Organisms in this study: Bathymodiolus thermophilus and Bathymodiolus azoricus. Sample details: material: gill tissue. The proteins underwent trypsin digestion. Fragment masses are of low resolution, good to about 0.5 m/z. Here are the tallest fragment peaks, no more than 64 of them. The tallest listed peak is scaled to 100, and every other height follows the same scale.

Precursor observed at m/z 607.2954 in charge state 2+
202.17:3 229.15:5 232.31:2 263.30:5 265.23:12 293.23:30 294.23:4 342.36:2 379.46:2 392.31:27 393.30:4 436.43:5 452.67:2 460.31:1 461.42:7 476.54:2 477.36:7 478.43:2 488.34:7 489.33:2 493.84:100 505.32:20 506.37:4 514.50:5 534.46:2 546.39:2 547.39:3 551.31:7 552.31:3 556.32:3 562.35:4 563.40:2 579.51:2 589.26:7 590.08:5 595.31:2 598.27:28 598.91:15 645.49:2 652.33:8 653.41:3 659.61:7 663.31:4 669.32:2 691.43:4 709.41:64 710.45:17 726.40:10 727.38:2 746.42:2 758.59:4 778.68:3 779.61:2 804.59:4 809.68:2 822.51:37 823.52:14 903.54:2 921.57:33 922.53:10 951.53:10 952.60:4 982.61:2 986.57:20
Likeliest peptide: YEVLGTDGFGR
Chance of being right: 99%
Other possibilities: none
PTMs: none
Theoretical neutral mass: 1212.5775 Da
Error: -1.0 ppm
Intensity explained: 58%
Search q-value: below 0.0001
Peak annotations: 265.23 a2 | 293.23 b2 | 392.31 b3 | 393.30 b3 M+1 | 436.43 y4 | 461.42 y9 2+ | 477.36 a4 | 505.32 b4 | 506.37 b4 M+1 | 551.31 y5 | 552.31 y5 M+1 | 562.35 b5 | 563.40 b5 M+1 | 598.27 precursor-H2O 2+ | 652.33 y6 | 653.41 y6 M+1 | 663.31 b6 | 691.43 y7-H2O | 709.41 y7 | 710.45 y7 M+1 | 822.51 y8 | 823.52 y8 M+1 | 903.54 y9-H2O | 921.57 y9 | 922.53 y9 M+1